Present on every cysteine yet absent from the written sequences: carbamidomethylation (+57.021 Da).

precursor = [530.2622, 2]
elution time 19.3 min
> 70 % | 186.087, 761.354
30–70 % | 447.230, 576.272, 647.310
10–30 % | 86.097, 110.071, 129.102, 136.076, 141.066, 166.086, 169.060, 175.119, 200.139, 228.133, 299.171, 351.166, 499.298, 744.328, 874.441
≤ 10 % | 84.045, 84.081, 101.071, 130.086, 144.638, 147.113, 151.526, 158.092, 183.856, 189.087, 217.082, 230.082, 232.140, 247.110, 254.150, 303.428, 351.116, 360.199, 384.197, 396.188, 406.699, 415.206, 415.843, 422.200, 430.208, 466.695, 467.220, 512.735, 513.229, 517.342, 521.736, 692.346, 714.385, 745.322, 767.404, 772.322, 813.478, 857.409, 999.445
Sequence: ANLNAESQGR
P(correct): 0.99
Lower-ranked matches: none in contention
Monoisotopic mass: 1058.5105 Da
Error: -0.6 ppm
Share of listed intensity explained: 70%
Cleavages seen: 8 of 9
Protein match: Manganese-containing catalase (BATR1942_20945, A0ABN3ZG85)
Neutral mass: 1058.510 Da
Order not shown by the fragments: A1-N2
Fragment ions: y1 = 175.119; y2 = 232.140; y3 = 360.199; y4 = 447.230; y5 = 576.272; y6 = 647.310; y7 = 761.354; y8 = 874.441; b2 = 186.087; b3 = 299.171; y4-NH3 = 430.208; y7-NH3 = 744.328; y8-NH3 = 857.409; b2-NH3 = 169.060; b4-NH3 = 396.188; b5-NH3 = 467.220; a2 = 158.092; internal-ES-CO = 189.087; internal-NL-CO = 200.139; internal-ES = 217.082; internal-NL = 228.133; imm E-H2O = 84.045; imm L/I = 86.097; imm Q = 101.071

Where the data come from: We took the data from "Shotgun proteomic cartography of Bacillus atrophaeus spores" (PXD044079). Sample source (organism): Bacillus atrophaeus ATCC 9372. Recorded for this sample: strain: ATCC 9372; material: spores; extract: SDS-PAGE single band, trypsin digest. The digesting enzyme was trypsin. MS used: Q Exactive HF.